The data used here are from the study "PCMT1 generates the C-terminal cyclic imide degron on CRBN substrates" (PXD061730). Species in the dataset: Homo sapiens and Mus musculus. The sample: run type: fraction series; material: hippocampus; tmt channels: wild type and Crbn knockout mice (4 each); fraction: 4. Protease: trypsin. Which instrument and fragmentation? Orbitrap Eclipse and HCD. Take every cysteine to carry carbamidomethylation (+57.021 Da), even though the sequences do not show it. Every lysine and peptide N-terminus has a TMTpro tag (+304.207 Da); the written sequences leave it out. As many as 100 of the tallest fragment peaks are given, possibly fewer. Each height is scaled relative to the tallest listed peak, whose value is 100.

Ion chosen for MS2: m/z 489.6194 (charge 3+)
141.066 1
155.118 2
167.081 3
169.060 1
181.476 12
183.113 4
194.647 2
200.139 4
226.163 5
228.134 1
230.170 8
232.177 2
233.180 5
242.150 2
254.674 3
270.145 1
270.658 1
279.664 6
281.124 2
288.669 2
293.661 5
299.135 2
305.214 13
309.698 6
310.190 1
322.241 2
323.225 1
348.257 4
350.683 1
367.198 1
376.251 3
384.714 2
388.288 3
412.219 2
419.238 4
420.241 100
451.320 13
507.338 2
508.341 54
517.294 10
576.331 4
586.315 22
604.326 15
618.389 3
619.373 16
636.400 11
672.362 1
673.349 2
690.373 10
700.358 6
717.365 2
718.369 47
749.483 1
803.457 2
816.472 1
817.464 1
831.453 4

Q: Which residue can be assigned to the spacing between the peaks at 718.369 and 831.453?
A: Gap: 113.084 | Match: leucine or isoleucine (L/I) | Residue mass: 113.084

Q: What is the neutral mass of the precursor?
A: The calculation (m/z − 1.00728) × 3 returns 1465.836 Da.

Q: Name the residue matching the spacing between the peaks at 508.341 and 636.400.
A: A residue mass of 128.059, that of glutamine (Q), matches the observed gap of 128.059.

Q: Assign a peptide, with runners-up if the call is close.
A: DPSNLQGK (prob. 0.99)

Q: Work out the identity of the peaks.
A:
| m/z | ion |
|---|---|
| 200.14 | int. NL-28 |
| 226.16 | y1(2+) |
| 228.13 | int. NL |
| 242.15 | int. LQ |
| 254.67 | y2(2+) |
| 281.12 | int. PSN-18 |
| 299.14 | int. PSN |
| 305.21 | tag ion |
| 310.19 | y3-17(2+) |
| 412.22 | int. PSNL |
| 420.24 | b1 |
| 451.32 | y1 |
| 508.34 | y2 |
| 517.29 | b2 |
| 576.33 | a3 |
| 586.32 | b3-18 |
| 604.33 | b3 |
| 618.39 | y3-18 |
| 619.37 | y3-17 |
| 636.40 | y3 |
| 690.37 | a4 |
| 700.36 | b4-18 |
| 718.37 | b4 |
| 749.48 | y4 |
| 803.46 | a5 |
| 831.45 | b5 |

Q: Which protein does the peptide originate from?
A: Spectrin alpha chain, non-erythrocytic 1 (SPTAN1, Q13813, Homo sapiens), residues 603 to 610 (not unique: other genes encoding it, 1).

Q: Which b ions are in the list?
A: b1, b2, b3, b4 and b5.

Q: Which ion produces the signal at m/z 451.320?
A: The peak at m/z 451.320 is the ion y1, which here means the last residue (K), charge 1+.